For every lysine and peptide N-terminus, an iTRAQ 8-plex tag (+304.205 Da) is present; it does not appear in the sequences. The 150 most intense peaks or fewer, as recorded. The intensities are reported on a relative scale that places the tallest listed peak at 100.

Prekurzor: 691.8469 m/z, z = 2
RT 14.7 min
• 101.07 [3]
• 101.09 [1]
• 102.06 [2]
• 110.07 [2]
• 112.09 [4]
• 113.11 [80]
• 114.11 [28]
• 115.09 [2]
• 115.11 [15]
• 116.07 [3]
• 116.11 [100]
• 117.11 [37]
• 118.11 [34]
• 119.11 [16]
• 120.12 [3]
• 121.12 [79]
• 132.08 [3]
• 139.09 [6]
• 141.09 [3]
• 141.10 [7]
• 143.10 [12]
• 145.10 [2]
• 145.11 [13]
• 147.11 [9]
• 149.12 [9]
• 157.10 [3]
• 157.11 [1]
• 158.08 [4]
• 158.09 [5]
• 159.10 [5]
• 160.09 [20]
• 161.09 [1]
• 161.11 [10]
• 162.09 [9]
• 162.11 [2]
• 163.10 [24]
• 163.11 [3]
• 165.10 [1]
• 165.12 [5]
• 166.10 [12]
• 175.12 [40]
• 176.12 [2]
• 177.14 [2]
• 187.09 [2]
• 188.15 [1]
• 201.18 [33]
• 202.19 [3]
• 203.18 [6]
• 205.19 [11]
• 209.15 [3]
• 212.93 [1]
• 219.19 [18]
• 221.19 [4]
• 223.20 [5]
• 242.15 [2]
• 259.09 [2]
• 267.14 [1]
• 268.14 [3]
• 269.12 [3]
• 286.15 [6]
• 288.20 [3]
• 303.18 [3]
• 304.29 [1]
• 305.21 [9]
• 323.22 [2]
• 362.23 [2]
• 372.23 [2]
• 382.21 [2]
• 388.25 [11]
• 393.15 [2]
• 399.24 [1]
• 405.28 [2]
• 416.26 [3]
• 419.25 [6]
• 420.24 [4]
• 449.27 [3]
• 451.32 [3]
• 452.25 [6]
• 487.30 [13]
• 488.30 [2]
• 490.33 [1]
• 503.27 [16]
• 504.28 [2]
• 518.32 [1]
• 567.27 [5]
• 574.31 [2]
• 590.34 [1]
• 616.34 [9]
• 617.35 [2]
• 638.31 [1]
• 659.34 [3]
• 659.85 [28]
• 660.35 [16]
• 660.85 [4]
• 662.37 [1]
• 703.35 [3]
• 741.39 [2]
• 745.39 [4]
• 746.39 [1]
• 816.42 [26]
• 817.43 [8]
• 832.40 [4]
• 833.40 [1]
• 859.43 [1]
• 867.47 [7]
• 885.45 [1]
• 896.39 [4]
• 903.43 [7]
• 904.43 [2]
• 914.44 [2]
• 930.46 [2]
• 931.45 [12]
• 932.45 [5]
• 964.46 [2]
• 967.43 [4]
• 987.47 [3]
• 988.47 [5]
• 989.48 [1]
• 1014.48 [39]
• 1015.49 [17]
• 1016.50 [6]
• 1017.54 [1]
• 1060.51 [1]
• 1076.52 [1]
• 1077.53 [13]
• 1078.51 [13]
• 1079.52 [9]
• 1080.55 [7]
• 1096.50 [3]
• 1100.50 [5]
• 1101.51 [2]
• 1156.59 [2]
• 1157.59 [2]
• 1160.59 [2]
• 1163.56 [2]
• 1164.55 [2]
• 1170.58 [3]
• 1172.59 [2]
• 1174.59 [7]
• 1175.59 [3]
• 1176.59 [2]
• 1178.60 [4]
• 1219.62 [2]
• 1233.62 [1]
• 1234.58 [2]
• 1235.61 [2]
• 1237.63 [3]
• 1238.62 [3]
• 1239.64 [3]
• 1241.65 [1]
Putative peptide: M(+15.99)DAEEALQR
How sure: 0.99
PTMs: oxidation on M1; Formula: C49[13C]7H95N16[15N]O21S; Share of listed intensity explained: 56%; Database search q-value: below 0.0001; Protein match: Neuronal intermediate filament family member 2 (A0A3Q1G6P4); Protein's organism: Acanthochromis polyacanthus; Residues the ladder does not order: none
Interpreted peaks: y1 (175.12), y2 (303.18), y3 (416.26), y4 (487.30), y5 (616.34), y6 (745.39), y7 (816.42), y8 (931.45), b1 (452.25), b2 (567.27), b3 (638.31), b5 (896.39), b6 (967.43), y1-H2O (157.11), y1-NH3 (158.09), y2-NH3 (286.15), y3-NH3 (399.24), y8-NH3 (914.44), b2-CH4SO (503.27), b3-CH4SO (574.31), b4-CH4SO (703.35), b5-CH4SO (832.40), b6-CH4SO (903.43), p-CH4SO++ (659.85), Q immonium (101.07), E immonium (102.06), R-NH3 immonium (112.09), reporter (113.11), reporter (114.11), reporter (115.11), reporter (116.11), reporter (117.11), reporter (118.11), reporter (119.11), reporter (120.12), reporter (121.12), y1 iso1 (176.12), y4 iso1 (488.30), b2-CH4SO iso1 (504.28), y5 iso1 (617.35), p-CH4SO++ iso1 (660.35), p-CH4SO++ iso2 (660.85), y6 iso1 (746.39), y7 iso1 (817.43), b5-CH4SO iso1 (833.40), b6-CH4SO iso1 (904.43), y8 iso1 (932.45)

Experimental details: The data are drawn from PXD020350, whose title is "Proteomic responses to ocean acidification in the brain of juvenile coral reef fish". Sample organism: Acanthochromis polyacanthus. Digestion protease: trypsin. Instrument: Q Exactive HF.